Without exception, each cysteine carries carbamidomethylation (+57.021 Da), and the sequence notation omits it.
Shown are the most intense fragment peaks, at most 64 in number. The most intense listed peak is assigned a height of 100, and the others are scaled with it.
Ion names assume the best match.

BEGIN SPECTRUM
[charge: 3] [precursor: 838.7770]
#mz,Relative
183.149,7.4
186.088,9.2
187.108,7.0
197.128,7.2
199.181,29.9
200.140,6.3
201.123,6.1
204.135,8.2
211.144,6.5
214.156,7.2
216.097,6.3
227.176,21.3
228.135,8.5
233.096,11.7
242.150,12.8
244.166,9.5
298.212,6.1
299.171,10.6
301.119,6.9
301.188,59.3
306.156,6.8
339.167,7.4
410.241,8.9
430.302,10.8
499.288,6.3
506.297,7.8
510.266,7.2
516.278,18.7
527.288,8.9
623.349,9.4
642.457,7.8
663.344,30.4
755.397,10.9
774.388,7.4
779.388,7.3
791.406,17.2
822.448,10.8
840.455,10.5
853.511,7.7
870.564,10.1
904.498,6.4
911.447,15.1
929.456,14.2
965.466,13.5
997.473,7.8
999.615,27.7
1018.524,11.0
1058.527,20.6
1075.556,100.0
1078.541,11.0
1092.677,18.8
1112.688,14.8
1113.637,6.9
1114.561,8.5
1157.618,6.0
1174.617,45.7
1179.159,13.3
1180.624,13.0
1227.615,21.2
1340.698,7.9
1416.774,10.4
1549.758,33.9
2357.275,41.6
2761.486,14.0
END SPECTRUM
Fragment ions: int AN = 186.088, y2-NH3 = 187.108, a2 = 199.181, int NL-CO = 200.140, int SL = 201.123, y2 = 204.135, int LQ-CO = 214.156, int GGT = 216.097, b2 = 227.176, int NL = 228.135, int LQ = 242.150, b3 = 298.212, int LAN = 299.171, y3 = 301.188, a5 = 499.288, b5-NH3 = 510.266, y6 = 516.278, b5 = 527.288, b6-NH3 = 623.349, y7 = 663.344, b7 = 755.397, y8-NH3 = 774.388, y8 = 791.406, y9 = 904.498, b9-H2O = 911.447, b9 = 929.456, y10 = 1018.524, y11-NH3 = 1058.527, y11 = 1075.556, y12-NH3 = 1157.618, y12 = 1174.617, b12 = 1227.615, b13 = 1340.698
Hits: {"LLANDLDSSLANLVGNLQFGGTPGK": "firm, 99%"}
Calculated monoisotopic mass: 2513.3126 Da | Mass error: -1.3 ppm | Intensity explained: 60% | Bond coverage: 15 of 24 | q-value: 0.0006 | Observed mass: 2513.309 Da

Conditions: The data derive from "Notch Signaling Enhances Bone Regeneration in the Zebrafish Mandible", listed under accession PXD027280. Source species: Danio rerio. Sample details: material: regenerating mandible tissue. The enzyme used for digestion was trypsin. Acquisition instrument: Q Exactive HF. Where isotope peaks gave a fragment's charge, it was converted to its singly charged m/z.